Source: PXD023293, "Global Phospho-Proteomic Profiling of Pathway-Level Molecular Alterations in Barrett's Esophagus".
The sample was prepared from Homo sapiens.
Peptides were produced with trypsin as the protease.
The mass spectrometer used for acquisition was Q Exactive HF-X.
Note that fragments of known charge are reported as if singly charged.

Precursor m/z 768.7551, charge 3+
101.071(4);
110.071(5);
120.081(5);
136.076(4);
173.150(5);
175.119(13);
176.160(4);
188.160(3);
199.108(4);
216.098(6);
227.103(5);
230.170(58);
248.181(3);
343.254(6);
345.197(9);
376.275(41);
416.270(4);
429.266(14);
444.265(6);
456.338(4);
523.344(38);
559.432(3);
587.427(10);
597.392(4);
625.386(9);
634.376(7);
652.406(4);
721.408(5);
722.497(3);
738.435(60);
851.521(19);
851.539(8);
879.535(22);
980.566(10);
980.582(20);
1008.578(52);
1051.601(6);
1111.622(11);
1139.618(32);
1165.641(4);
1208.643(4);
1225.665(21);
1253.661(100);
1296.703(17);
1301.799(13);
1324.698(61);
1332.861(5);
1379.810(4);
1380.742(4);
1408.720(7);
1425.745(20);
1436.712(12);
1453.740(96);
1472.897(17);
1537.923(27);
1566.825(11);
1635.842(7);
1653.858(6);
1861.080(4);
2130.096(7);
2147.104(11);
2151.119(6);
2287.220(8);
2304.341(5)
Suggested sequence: [TMT6plex]-K[TMT6plex]YEEMNAEISQFK[TMT6plex] (high)
Modifications: a TMT 6/10/11-plex tag on the N-terminus, a TMT 6/10/11-plex tag on K1 and a TMT 6/10/11-plex tag on K13; Elemental formula: C95[13C]12H169N20[15N]3O30S; Monoisotopic mass: 2303.2440 Da; Share of listed intensity explained: 77%; Bond coverage: 11 of 12; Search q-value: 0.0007; Protein match: Guanylate-binding protein 6 (GBP6, Q6ZN66); Location: 567-579; Protein's organism: Homo sapiens; Stretches of unproven order: Y2-E3
Ion assignments: 101.071 immonium Q; 120.081 immonium F; 136.076 immonium Y; 216.098 int. SQ; 230.170 tag ion; 376.275 y1; 523.344 y2; 559.432 a1; 587.427 b1; 634.376 y3-NH3; 721.408 y4-NH3; 722.497 a2; 738.435 y4; 851.521 y5; 851.539 a3; 879.535 b3; 980.566 y6; 980.582 a4; 1008.578 b4; 1051.601 y7; 1111.622 a5; 1139.618 b5; 1165.641 y8; 1225.665 a6; 1253.661 b6; 1296.703 a7; 1324.698 b7; 1425.745 a8; 1436.712 b8-NH3; 1453.740 b8; 1566.825 b9; 1635.842 b10-H2O; 1653.858 b10